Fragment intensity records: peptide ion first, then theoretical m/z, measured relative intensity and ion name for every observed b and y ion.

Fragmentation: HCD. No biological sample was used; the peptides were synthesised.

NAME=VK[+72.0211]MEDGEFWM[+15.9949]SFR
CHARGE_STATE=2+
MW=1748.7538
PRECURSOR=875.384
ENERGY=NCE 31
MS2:
175.119(27.47) [y1]; 300.192(100.00) [b2]; 322.187(5.11) [y2]; 409.219(8.50) [y3]; 431.232(15.56) [b3]; 445.205(2.95) [y6(2+)]; 556.255(5.25) [y4]; 560.275(3.81) [b4]
675.302(5.29) [b5]; 732.323(1.30) [b6]; 742.334(16.54) [y5]; 825.850(0.42) [y12(2+)]; 889.403(8.69) [y6]; 1018.445(0.95) [y7]; 1075.467(15.78) [y8]; 1190.494(14.22) [y9]
1319.536(18.13) [y10]; 1450.577(22.05) [y11]
END

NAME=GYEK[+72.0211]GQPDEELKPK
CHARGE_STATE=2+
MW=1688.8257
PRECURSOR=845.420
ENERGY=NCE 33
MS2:
147.113(23.11) [y1]; 221.092(29.17) [b2]; 244.166(59.33) [y2]; 350.135(11.15) [b3]; 372.261(18.07) [y3]; 478.258(1.61) [y8(2+)]; 485.345(8.61) [y4]; 550.251(15.83) [b4]
607.272(6.41) [b5]; 614.387(4.75) [y5]; 670.856(10.15) [y11(2+)]; 735.331(6.63) [b6]; 743.430(9.55) [y6]; 858.457(3.92) [y7]; 955.509(100.00) [y8]; 1076.453(1.40) [b9]
1083.568(4.18) [y9]; 1140.589(56.35) [y10]; 1340.706(13.18) [y11]; 1469.748(5.64) [y12]
END

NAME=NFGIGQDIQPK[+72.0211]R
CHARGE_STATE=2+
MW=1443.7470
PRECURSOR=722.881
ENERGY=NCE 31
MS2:
175.119(31.71) [y1]; 262.119(80.08) [b2]; 319.140(78.27) [b3]; 375.235(3.12) [y2]; 432.224(6.74) [b4]; 472.288(75.88) [y3]; 478.762(0.15) [y7(2+)]; 489.246(1.56) [b5]
507.272(0.52) [y8(2+)]; 592.325(0.29) [y10(2+)]; 600.346(23.58) [y4]; 617.304(0.73) [b6]; 713.430(28.10) [y5]; 732.331(1.81) [b7]; 828.457(28.34) [y6]; 845.415(1.46) [b8]
956.516(12.73) [y7]; 973.474(0.50) [b9]; 1013.537(100.00) [y8]; 1126.621(14.45) [y9]; 1183.643(38.92) [y10]; 1330.711(0.43) [y11]
END

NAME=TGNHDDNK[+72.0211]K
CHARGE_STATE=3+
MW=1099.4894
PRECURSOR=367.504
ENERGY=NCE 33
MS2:
147.113(100.00) [y1]; 159.076(25.07) [b2]; 346.167(10.71) [y5(2+)]; 691.326(26.37) [y5]
END

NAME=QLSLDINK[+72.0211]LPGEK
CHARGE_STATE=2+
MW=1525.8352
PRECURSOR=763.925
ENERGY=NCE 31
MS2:
147.113(46.46) [y1]; 242.150(19.98) [b2]; 276.155(19.93) [y2]; 329.182(16.53) [b3]; 333.177(12.42) [y3]; 429.240(5.36) [y7(2+)]; 430.230(100.00) [y4]; 543.314(20.41) [y5]
557.293(1.27) [b5]; 670.377(2.21) [b6]; 743.430(12.19) [y6]; 857.473(21.23) [y7]; 970.557(10.15) [y8]; 1085.584(14.10) [y9]; 1198.668(8.78) [y10]; 1285.700(14.26) [y11]
1380.737(2.45) [b12]
END

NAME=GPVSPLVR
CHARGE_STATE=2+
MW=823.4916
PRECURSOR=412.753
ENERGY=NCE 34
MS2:
155.081(82.91) [b2]; 175.119(49.17) [y1]; 242.666(3.24) [y4(2+)]; 254.150(8.73) [b3]; 274.187(4.66) [y2]; 341.182(4.01) [b4]; 384.242(1.94) [y7(2+)]; 387.271(3.68) [y3]
484.324(66.16) [y4]; 571.356(100.00) [y5]; 670.425(54.35) [y6]
END

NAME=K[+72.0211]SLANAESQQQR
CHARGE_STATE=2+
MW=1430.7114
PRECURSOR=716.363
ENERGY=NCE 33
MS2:
175.119(13.57) [y1]; 288.155(38.31) [b2]; 303.178(9.30) [y2]; 401.239(53.71) [b3]; 431.236(11.05) [y3]; 472.277(8.77) [b4]; 516.247(0.81) [y9(2+)]; 559.295(10.47) [y4]
572.789(0.86) [y10(2+)]; 586.320(4.37) [b5]; 629.307(4.01) [b11(2+)]; 646.327(53.37) [y5]; 657.357(4.62) [b6]; 775.369(54.93) [y6]; 846.406(53.81) [y7]; 960.449(100.00) [y8]
1031.486(96.78) [y9]; 1144.571(59.86) [y10]; 1231.603(41.06) [y11]
END

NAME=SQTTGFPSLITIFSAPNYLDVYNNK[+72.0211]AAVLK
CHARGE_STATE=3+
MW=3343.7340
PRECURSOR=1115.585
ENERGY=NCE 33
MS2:
147.113(94.97) [y1]; 216.098(49.10) [b2]; 260.197(87.30) [y2]; 317.146(22.79) [b3]; 359.265(23.39) [y3]; 430.302(37.18) [y4]; 501.340(31.91) [y5]; 622.283(31.45) [b6]
815.499(25.61) [y7]; 929.541(46.88) [y8]; 1092.605(100.00) [y9]; 1191.673(23.97) [y10]; 1246.668(31.57) [b12]; 1306.700(62.16) [y11]; 1419.784(31.54) [y12]; 1793.943(26.15) [y15]
END